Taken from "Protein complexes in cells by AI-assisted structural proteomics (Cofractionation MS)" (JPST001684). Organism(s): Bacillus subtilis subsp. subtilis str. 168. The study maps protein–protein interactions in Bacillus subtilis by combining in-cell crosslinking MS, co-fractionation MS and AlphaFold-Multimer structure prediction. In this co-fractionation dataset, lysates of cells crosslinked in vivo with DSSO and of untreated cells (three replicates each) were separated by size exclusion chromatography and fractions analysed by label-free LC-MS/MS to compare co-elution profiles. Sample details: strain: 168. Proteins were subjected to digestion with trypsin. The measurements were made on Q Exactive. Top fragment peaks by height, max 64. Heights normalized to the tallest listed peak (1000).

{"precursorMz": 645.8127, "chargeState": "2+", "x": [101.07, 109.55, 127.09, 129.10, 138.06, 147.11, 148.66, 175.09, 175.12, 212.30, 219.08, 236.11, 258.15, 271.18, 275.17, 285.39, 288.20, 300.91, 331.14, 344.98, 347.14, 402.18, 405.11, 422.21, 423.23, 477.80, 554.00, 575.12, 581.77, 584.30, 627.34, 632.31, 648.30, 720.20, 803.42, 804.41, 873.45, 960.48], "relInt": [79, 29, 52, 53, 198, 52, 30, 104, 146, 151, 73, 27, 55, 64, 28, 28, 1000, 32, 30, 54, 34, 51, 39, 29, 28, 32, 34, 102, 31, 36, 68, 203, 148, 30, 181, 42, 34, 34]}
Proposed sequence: AMQALQPEM[Oxidation]QK (prob. 0.90); else AM[Oxidation]QALQPEMQK (prob. 0.10)
Modifications: oxidation on M9
Molecular formula: C53H91N15O18S2
Monoisotopic mass: 1289.6108 Da
Precursor error: +0.0 ppm
Backbone bonds with an ion: 6 of 10
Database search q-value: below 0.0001
Protein: Membrane protein insertase MisCA (misCA, Q01625)
Protein positions: 89-99
Taxon: Bacillus subtilis
Order not fixed by the main ion series: A1-Q3, L5-Q6, P7-E8
Peak annotations for the leading candidate: 101.07 -> Q immonium, 129.10 -> y1-H2O, 147.11 -> y1, 175.09 -> a2, 258.15 -> y2-NH3, 275.17 -> y2, 331.14 -> b3, 402.18 -> b4, 422.21 -> y3, 584.30 -> y5-CH4SO, 648.30 -> y5, 960.48 -> y8